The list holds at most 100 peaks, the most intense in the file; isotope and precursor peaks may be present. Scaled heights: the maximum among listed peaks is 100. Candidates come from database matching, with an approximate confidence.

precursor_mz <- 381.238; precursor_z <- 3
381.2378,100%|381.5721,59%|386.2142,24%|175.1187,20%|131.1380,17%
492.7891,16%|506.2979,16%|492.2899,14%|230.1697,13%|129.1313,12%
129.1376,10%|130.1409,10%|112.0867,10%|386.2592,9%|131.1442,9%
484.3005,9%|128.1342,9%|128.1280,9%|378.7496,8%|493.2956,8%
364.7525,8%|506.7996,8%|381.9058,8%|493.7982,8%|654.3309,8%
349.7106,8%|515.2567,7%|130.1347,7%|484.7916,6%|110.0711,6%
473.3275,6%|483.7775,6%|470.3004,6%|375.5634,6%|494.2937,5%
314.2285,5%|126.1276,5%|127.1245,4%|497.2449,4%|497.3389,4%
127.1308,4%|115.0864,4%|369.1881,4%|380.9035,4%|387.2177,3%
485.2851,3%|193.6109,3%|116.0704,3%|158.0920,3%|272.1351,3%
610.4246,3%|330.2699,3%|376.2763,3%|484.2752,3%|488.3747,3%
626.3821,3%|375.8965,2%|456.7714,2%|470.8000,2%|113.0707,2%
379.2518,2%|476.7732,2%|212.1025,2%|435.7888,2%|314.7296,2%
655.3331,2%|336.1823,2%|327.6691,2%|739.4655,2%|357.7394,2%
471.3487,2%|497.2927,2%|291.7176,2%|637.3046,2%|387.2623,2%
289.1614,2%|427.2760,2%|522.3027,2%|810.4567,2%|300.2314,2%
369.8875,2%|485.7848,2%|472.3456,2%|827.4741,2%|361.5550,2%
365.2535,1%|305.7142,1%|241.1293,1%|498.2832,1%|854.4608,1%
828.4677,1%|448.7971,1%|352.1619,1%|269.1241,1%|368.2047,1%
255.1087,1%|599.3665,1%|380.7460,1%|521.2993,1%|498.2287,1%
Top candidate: IK[TMT6plex]REPNR
Conf.: strong
Next best: n/a
Modifications: a TMT 6/10/11-plex tag on K2 | Chemical formula: C46[13C]4H89N16[15N]O13 | Calculated mass: 1140.6930 Da | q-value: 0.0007 | Protein match: Glycogen phosphorylase, muscle form (Pygm, Q9WUB3) | Protein positions: 591-597 | Protein's organism: Mus musculus | Measured neutral mass: 1140.692 Da | Stretches of unproven order: I1-K2
Assignments: 112.0867 is R-NH3 immonium; 126.1276 is reporter ion; 127.1245 is reporter ion; 127.1308 is reporter ion; 128.1280 is reporter ion; 128.1342 is reporter ion; 129.1313 is reporter ion; 129.1376 is reporter ion; 130.1347 is reporter ion; 130.1409 is reporter ion; 131.1380 is reporter ion; 131.1442 is reporter ion; 158.0920 is y(1)-NH3; 175.1187 is y(1); 193.6109 is y(3)(2+); 212.1025 is internal-PN; 230.1697 is whole tag; 272.1351 is y(2)-NH3; 289.1614 is y(2); 305.7142 is b(3)-NH3(2+); 314.2285 is b(3)(2+); 314.7296 is b(3)(2+) isotope; 327.6691 is y(5)-NH3(2+); 336.1823 is y(5)(2+); 368.2047 is y(3)-H2O; 369.1881 is y(3)-NH3; 375.5634 is precursor-NH3(3+); 375.8965 is precursor-NH3(3+) isotope; 378.7496 is b(4)(2+); 379.2518 is b(4)(2+) isotope; 381.2378 is precursor(3+); 381.5721 is precursor(3+) isotope; 381.9058 is precursor(3+) 2nd isotope; 386.2142 is y(3); 387.2177 is y(3) isotope; 427.2760 is b(5)(2+); 471.3487 is b(2); 484.3005 is b(6)(2+); 497.2449 is y(4)-H2O; 498.2287 is y(4)-NH3; 506.2979 is y(6)-NH3(2+); 506.7996 is y(6)-NH3(2+) isotope; 515.2567 is y(4); 610.4246 is b(3)-NH3; 654.3309 is y(5)-NH3; 655.3331 is y(5)-NH3 isotope; 739.4655 is b(4)-NH3

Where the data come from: The biological material was derived from Mus musculus. Tissue lysis in RIPA, acetone precipitation, trypsin digestion, TMT11plex labelling, ZIC-HILIC glycopeptide enrichment; Vanquish Neo nanoLC, Orbitrap Exploris 240, DDA stepped HCD. Recorded for this sample: strain: C57BL/6N; sex: male and female mixed in TMT set. The peptides come from proteins digested with trypsin. Instrument used: Orbitrap Exploris 240. Fragmentation used: HCD.